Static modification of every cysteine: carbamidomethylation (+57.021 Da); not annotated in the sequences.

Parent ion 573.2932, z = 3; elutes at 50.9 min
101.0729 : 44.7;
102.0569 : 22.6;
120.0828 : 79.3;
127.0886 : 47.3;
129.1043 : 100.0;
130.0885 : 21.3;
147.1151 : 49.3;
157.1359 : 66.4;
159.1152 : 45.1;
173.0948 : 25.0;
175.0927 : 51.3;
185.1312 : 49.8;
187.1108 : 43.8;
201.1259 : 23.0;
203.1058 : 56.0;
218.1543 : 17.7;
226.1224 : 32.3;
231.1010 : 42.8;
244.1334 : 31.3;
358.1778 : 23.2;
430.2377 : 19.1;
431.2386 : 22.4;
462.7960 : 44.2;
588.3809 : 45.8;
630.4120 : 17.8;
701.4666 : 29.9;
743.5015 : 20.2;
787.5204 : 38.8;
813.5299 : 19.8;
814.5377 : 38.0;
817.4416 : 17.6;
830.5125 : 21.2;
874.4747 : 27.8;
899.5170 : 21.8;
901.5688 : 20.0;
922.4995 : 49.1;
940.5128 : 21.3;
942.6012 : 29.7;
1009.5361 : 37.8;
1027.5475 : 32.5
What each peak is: 147.1151 = y1 +K, 588.3809 = y5, 701.4666 = y6 +I, 830.5125 = y7 +E, 231.1010 = b2 +TE, 129.1043 = y1-H2O, 130.0885 = y1-NH3, 203.1058 = a2, 102.0569 = imm E, 120.0828 = imm F
Putative peptide: TEEM[+15.9949]FSFEIAELKK
ID confidence: 90%
PTMs: oxidation on M4 | Formula: C77H120N16O26S | Protein: 30S ribosomal protein S1 (rpfA, A0A1D2LUN4) | Position in protein: 2-15 | Observed mass: 1716.858 Da | Residues whose order the peaks leave open: T1-E2, E3-F7, A10-K13

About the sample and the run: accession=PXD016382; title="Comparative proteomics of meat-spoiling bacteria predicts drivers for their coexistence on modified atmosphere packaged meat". Recorded for this sample: material: bacterial cells; medium: meat simulation medium; time: exponential growth phase. Protease used: trypsin. Instrument = Q Exactive HF-X; fragmentation = HCD.